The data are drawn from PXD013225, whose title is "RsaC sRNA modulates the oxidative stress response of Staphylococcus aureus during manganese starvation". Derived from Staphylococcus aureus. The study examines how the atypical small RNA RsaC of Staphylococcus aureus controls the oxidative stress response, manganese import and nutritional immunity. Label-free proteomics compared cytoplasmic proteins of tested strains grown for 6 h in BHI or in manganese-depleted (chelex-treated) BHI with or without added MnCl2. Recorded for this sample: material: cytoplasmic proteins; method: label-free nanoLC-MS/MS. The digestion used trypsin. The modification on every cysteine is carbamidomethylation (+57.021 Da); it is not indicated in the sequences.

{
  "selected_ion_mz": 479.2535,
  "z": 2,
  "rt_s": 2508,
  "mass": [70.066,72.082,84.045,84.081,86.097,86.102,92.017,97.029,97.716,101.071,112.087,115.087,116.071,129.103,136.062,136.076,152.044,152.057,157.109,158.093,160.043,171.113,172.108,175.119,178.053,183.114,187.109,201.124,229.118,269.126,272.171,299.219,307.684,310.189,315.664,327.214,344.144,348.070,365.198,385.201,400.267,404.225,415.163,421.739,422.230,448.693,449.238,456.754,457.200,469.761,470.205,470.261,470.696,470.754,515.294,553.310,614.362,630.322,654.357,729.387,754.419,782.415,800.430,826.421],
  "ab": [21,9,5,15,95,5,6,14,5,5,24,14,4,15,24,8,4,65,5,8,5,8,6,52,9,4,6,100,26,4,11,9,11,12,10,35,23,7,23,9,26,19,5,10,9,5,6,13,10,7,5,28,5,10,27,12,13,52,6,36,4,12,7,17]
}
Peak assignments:
y1 175.12
y2 272.17
y3 400.27
y4 515.29
y5 614.36
y5++ 307.68
y6 729.39
y6++ 365.20
y7++ 421.74
b2 229.12
b3 344.14
y1-H2O 157.11
y1-NH3 158.09
a2 201.12
P immonium 70.07
V immonium 72.08
K-NH3 immonium 84.08
L/I immonium 86.10
R-NH3 immonium 112.09
Peptide candidates:
* DLDVDKPR (99%)
Monoisotopic mass: 956.4927 Da | Intensity explained: 50% | Bond coverage: 7 of 7 | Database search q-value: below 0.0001 | Stretches of unproven order: none